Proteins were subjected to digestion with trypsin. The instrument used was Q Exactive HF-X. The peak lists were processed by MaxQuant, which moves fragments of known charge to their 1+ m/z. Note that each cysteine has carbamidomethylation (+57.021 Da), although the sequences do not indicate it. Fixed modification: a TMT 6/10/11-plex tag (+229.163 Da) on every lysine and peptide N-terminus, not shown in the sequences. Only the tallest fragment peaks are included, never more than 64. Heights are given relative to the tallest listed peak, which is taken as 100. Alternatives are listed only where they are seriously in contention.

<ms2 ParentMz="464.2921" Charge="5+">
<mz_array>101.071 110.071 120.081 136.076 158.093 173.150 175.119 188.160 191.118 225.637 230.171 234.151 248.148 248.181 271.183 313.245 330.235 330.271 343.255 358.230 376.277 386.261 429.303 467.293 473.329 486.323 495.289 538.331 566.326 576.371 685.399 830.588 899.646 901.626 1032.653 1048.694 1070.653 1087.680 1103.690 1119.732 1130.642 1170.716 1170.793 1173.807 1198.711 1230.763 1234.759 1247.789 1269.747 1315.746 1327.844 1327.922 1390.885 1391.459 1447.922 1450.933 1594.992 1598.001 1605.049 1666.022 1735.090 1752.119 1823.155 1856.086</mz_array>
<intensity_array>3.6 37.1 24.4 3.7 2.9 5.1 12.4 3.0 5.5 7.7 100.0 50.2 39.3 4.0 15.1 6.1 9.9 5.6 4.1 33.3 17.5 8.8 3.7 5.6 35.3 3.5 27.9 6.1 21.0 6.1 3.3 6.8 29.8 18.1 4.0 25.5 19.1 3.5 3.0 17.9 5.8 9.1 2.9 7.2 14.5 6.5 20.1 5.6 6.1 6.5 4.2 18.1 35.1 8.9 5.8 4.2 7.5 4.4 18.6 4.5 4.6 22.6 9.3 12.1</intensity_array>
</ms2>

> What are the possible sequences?
- QHAFKQAFAKPK (near certain, 99%)

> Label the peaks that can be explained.
intact tag at 230.17; b2++ at 248.15; imm(H) at 110.07; y2 at 473.33; b1 at 358.23; b2 at 495.29; y5 at 1048.69; imm(F) at 120.08; y9 at 1752.12; b3 at 566.33; b5 at 1070.65; y8 at 1605.05; y4 at 901.63; y6 at 1119.73; y1 at 376.28; b6 at 1198.71; a1 at 330.24; y10 at 1823.16; a6 at 1170.72; y3 at 830.59; y7-NH3 at 1230.76; int AFK at 576.37; b7 at 1269.75; a3 at 538.33; a2 at 467.29; y7 at 1247.79; y9-NH3 at 1735.09; int AK at 429.30; imm(Q) at 101.07; int KQ at 486.32

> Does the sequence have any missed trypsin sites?
Uncut after K5; total 1.

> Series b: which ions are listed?
b1, b2, b3, b5, b6 and b7.

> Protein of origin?
Twinfilin-2 (TWF2, Q6IBS0), residues 316 to 327.

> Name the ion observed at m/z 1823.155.
m/z 1823.155 is labelled y10, which refers to the last 10 residues (AFKQAFAKPK), charge 1+.